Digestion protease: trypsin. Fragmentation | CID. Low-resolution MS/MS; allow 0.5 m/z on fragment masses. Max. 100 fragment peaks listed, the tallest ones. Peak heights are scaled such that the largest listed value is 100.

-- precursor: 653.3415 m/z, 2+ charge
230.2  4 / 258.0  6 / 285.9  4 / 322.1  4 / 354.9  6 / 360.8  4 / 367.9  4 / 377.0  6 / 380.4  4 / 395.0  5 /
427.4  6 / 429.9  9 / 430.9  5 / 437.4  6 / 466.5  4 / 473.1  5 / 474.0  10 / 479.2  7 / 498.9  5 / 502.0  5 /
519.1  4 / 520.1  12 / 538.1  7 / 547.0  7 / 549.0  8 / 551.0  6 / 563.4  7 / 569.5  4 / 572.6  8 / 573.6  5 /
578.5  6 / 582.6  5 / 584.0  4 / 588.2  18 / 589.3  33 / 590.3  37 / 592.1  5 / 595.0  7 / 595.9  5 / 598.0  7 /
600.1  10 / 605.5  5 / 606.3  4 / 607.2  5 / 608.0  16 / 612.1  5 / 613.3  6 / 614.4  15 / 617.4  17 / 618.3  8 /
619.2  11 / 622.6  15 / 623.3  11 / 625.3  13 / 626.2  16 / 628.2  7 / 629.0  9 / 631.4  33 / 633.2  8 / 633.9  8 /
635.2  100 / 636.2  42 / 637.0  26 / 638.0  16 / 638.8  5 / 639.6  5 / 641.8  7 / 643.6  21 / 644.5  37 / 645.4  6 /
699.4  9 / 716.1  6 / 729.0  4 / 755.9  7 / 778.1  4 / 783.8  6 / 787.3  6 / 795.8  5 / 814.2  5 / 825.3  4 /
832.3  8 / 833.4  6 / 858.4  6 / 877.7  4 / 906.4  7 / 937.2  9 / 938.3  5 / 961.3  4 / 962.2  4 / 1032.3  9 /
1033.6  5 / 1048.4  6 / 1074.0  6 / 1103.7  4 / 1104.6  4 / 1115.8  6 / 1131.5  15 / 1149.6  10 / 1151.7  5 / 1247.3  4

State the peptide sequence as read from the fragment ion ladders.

From precursor m/z 653.3415 and charge 2+, the neutral mass comes to 1304.668 Da.

y ladder as read from the C-terminus, with water plus a proton (19.018) as the base:
y? 590.3: +571.3 = a gap that this step does not resolve
y? 1048.4: +458.1 = a gap that this step does not resolve
y? 1149.6: +101.2 = T
MH+ exceeds the last y ion by 156.1, corresponding to R

b series (read from the N-terminus; start 1.007, a proton):
b2 258.0: +257.0 = a gap that fits A + W, or C(+57.02) + P, or E + K/Q, or R + T (order open)
b4 474.0: +216.0 = a gap that fits D + T, or E + S (order open)
b? 787.3: +313.3 = a gap that this step does not resolve
b? 858.4: +71.1 = A
b? 1032.3: +173.9 = a mass that would fit S + S
b? 1131.5: +99.2 = V
Mass difference, last b ion to MH+ minus H2O: 156.2 = R

Across the two ladders, b 474.0 to the complement of y 590.3: 242.4 = a gap that fits E + L/I, or K/Q + N (order open)
Across the two ladders, b 787.3 to the complement of y 590.3: 70.9 = A

These singly charged ions give only part of the sequence: RT(216.0 Da)(242.4 Da)AA(173.9 Da)VR.

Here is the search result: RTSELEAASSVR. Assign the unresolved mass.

SE accounts for the 216.0 gap (calc. 216.075).
LE accounts for the 242.4 gap (calc. 242.127).
SS accounts for the 173.9 gap (calc. 174.064).
The whole peptide comes to 1304.668 Da, against 1304.668 measured.

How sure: high
Marked peaks: 230.2 (a2); 258.0 (b2); 429.9 (b8²⁺); 474.0 (b4); 590.3 (y6); 644.5 (p-H2O²⁺); 699.4 (b6-NH3); 787.3 (b7); 858.4 (b8); 1032.3 (b10); 1048.4 (y10); 1131.5 (b11); 1149.6 (y11)